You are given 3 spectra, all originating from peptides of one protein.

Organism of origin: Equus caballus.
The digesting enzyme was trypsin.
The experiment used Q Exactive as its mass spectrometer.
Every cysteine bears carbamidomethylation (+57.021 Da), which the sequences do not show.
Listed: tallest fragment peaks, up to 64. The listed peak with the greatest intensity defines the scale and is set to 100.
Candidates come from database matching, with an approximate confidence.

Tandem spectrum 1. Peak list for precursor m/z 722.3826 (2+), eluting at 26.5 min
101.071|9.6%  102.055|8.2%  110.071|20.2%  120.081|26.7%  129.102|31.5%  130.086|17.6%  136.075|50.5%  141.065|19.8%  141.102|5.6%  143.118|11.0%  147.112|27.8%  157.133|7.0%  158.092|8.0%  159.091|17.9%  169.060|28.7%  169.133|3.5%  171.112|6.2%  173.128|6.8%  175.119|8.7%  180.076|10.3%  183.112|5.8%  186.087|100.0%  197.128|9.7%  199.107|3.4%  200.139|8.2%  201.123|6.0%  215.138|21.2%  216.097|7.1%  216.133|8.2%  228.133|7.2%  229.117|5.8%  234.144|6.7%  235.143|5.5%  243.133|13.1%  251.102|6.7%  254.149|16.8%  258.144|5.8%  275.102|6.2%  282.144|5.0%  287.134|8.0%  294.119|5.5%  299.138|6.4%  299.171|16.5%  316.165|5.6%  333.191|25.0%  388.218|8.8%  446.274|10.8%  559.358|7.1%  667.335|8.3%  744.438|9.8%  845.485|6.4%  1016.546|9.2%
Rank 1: ANLEGNTGQLLWK
Conf.: 0.99
Next best: none found
Fragment annotation: 147.112 y1, 333.191 y2, 446.274 y3, 559.358 y4, 744.438 y6, 845.485 y7, 1016.546 y9, 186.087 b2, 299.171 b3, 129.102 y1-18, 130.086 y1-17, 316.165 y2-17, 169.060 b2-17, 282.144 b3-17, 158.092 a2, 200.139 internal NL-28, 215.138 internal LE-28, 216.097 internal NT, 228.133 internal NL, 243.133 internal LE, 287.134 internal TGQ, 101.071 imm(Q), 102.055 imm(E), 159.091 imm(W)

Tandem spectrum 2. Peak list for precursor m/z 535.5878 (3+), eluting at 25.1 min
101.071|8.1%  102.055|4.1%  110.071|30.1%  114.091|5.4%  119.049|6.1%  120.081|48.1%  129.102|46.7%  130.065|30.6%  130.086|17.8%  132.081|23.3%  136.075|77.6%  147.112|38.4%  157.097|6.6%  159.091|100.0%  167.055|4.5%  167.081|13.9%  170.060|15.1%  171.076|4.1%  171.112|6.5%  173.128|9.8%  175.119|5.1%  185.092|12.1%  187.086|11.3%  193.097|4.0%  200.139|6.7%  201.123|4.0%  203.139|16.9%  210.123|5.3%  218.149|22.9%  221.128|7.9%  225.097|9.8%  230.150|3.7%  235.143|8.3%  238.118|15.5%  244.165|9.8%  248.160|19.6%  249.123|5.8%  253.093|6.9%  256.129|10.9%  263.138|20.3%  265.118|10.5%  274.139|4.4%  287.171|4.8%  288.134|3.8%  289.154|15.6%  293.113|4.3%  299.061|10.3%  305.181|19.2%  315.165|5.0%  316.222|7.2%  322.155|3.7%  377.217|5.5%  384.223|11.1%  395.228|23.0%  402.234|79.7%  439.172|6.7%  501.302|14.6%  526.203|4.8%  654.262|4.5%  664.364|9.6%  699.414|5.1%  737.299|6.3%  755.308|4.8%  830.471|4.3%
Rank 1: WDHSQTWYVPSAK
Conf.: 0.99
Next best: none found
Fragment annotation: 147.112 y1, 218.149 y2, 305.181 y3, 402.234 y4, 501.302 y5, 664.364 y6, 439.172 b3, 526.203 b4, 654.262 b5, 755.308 b6, 129.102 y1-18, 130.086 y1-17, 200.139 y2-18, 201.123 y2-17, 287.171 y3-18, 384.223 y4-18, 737.299 b6-18, 157.097 internal PS-28, 167.081 internal PS-18, 185.092 internal PS, 225.097 internal HS, 235.143 internal YV-28, 238.118 internal PSA-18, 253.093 internal DH, 256.129 internal PSA, 263.138 internal YV, 288.134 internal TW, 101.071 imm(Q), 110.071 imm(H), 136.075 imm(Y), 159.091 imm(W)

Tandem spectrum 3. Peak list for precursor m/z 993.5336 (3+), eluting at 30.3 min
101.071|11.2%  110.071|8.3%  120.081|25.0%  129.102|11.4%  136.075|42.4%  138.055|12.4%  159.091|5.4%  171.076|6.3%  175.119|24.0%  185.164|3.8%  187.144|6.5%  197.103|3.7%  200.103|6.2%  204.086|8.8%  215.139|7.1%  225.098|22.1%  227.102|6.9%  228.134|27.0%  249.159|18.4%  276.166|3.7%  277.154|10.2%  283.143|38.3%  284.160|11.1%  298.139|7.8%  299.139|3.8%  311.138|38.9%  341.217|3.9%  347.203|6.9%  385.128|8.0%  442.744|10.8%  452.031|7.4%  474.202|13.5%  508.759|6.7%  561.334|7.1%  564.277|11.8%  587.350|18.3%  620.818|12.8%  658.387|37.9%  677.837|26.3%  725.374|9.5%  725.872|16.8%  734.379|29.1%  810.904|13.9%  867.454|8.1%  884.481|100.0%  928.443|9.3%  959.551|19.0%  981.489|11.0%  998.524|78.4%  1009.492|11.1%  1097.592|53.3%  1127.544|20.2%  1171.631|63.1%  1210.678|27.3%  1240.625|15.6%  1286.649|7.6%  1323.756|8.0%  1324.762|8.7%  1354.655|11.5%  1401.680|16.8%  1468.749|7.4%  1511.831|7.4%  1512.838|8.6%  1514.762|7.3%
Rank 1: EDGLTRQQAQLNLSTLLVNPEAPTLTR
Conf.: 0.99
Next best: none found
Fragment annotation: 175.119 y1, 276.166 y2, 587.350 y5, 658.387 y6, 884.481 y8, 442.744 y8^2, 998.524 y9, 1097.592 y10, 1210.678 y11, 1323.756 y12, 1511.831 y14, 928.443 b8, 1127.544 b10, 564.277 b10^2, 1240.625 b11, 620.818 b11^2, 1354.655 b12, 677.837 b12^2, 734.379 b13^2, 867.454 y8-17, 725.374 b13-18^2, 725.872 b13-17^2, 187.144 internal LT-28, 200.103 internal QA, 215.139 internal LT, 227.102 internal PE, 228.134 internal LN, 298.139 internal PEA, 341.217 internal LNL, 101.071 imm(Q), 1324.762 y12 13C, 1512.838 y14 13C
Probable co-eluting peptide: FYYIDDPNGLEVTITAR, 2+, precursor 994.00. Ions: 311.138 b2, 347.203 y3, 474.202 b3, 561.334 y5, 959.551 y9

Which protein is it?
Fatty acid synthase (FASN, F7DDN1).